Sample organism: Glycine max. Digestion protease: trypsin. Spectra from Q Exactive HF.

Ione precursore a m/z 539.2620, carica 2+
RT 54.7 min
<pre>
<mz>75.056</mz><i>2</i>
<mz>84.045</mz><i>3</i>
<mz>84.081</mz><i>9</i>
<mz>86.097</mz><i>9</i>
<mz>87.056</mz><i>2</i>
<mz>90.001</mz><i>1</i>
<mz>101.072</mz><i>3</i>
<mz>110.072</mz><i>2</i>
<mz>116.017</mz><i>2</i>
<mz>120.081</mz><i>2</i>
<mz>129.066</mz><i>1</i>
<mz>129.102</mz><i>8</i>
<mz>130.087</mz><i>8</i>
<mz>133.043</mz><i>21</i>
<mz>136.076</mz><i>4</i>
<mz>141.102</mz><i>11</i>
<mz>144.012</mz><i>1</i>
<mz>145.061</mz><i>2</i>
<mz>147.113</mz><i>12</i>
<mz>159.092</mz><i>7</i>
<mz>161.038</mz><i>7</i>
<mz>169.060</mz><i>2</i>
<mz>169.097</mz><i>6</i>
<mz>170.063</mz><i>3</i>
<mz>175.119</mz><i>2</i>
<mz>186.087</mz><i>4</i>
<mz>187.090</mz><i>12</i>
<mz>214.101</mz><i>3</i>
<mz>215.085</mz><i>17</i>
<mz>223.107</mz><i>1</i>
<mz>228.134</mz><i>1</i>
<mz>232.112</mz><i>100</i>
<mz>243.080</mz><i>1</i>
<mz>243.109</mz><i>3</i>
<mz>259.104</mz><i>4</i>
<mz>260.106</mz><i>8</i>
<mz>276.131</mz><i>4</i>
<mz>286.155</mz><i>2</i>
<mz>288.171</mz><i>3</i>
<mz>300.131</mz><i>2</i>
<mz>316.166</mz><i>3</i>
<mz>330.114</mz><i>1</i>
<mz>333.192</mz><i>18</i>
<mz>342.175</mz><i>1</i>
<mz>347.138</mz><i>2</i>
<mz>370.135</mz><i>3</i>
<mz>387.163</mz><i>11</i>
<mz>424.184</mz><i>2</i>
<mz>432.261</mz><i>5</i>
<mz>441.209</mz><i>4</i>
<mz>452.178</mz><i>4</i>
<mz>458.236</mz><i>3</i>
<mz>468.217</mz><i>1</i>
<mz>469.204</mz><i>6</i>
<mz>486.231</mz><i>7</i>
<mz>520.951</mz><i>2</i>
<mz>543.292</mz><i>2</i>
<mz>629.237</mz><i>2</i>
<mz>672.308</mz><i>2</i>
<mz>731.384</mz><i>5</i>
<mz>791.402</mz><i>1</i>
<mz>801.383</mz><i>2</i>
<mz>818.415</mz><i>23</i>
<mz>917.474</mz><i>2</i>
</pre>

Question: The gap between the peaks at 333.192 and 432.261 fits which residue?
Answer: gap=99.069; residue=valine (V); residue mass=99.068

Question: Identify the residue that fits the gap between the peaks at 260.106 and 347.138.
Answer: The difference is 87.032, which corresponds to serine (S), residue mass 87.032.

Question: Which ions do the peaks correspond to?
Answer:
84.05 imm(Q-NH3)
84.08 imm(K-NH3)
87.06 imm(N)
101.07 imm(Q)
129.10 y1-H2O
130.09 y1-NH3
133.04 a1
145.06 internal SG
147.11 y1
159.09 imm(W)
228.13 internal QV
232.11 a2
243.11 internal NQ
259.10 internal SGN
260.11 b2
286.16 internal VW
300.13 internal GNQ
316.17 y2-NH3
333.19 y2
342.18 internal NQV
347.14 b3
387.16 internal SGNQ
432.26 y3
543.29 y4-NH3
629.24 b6-NH3
731.38 y6
801.38 y7-NH3
818.42 y7

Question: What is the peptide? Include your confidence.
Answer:
1. C[Carbamidomethyl]VSGNQVWK | secure, 99%

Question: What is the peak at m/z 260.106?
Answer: At m/z 260.106 the ion is b2, which denotes the first 2 residues (CV), charge 1+.

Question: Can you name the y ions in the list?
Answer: y1, y2, y3, y6 and y7.